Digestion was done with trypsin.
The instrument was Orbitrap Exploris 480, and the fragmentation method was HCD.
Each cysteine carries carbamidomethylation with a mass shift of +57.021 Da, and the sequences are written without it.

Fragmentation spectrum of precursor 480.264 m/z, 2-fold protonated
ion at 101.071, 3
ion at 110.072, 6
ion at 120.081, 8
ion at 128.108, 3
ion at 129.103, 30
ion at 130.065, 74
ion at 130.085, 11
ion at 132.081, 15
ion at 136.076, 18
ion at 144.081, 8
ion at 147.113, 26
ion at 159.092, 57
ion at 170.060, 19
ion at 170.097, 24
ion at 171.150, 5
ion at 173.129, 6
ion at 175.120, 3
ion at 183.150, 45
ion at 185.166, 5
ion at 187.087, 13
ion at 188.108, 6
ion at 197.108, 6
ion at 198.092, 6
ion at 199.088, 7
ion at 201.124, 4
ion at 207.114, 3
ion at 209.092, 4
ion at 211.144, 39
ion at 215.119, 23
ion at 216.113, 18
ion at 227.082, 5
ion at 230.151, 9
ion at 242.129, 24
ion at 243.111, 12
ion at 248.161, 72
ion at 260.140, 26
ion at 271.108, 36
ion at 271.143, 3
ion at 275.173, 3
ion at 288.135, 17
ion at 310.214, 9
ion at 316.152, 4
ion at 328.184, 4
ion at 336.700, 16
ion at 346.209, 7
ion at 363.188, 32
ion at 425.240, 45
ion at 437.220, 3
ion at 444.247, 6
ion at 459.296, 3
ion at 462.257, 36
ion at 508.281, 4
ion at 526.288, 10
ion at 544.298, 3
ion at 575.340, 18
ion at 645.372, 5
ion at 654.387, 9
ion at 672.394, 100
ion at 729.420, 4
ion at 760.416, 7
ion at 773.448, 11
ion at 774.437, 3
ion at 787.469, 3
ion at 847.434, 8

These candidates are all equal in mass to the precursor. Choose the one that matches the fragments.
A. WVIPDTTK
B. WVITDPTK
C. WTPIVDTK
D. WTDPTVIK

Best fit: C

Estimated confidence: almost certain, 99%
Peaks accounted for:
y6	672.394
y2	248.161
W immonium	159.092
PI-28 internal	183.150
PIVD internal	425.240
PI internal	211.144
y4	462.257
y3	363.188
y1-18	129.103
a2	260.140
y1	147.113
y5	575.340
b2	288.135
y6(2+)	336.700
y1-17	130.085
y7	773.448
PIVDT internal	526.288
PIV internal	310.214
y6-18	654.387
y2-18	230.151
y4-18	444.247
VDT internal	316.152
y6-17(2+)	328.184